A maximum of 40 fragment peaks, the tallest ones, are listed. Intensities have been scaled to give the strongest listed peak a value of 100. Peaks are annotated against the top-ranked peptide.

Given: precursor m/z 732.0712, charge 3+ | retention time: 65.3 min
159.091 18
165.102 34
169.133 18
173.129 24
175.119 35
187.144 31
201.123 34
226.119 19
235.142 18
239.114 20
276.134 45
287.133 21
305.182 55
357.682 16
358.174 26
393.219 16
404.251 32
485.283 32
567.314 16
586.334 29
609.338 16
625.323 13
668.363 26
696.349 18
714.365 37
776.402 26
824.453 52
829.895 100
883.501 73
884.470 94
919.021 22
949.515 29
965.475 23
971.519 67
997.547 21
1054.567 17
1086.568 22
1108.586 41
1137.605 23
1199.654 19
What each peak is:
| m/z | ion |
|---|---|
| 175.119 | y1 |
| 949.515 | y9 |
| 1086.568 | y10 |
| 1199.654 | y11 |
| 883.501 | y16++ |
| 919.021 | y17++ |
| 287.133 | b3 |
| 358.174 | b4 |
| 235.142 | y4-NH3++ |
Candidate: ATNAAPLDKILHGSVGYLTPR (confidence 0.90)
Mods: none | Formula: C98H160N28O29 | Matched intensity: 21% | From protein: Mediator of RNA polymerase II transcription subunit 1 (Med1, Q925J9)
Probably mixed in: FQVTHTVALGTIGESNYHFGVTYVGTK [z=4] - b2 276.134, y3 305.182, y4 404.251, y5 567.314, y6 668.363, y8 824.453, y9 971.519, b9 997.547, b10 1054.567, y10 1108.586

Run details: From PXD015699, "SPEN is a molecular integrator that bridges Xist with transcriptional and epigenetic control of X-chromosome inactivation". Origin (species): Mus musculus. Digestion enzyme: trypsin. Recorded with HCD fragmentation (instrument: Q Exactive HF-X).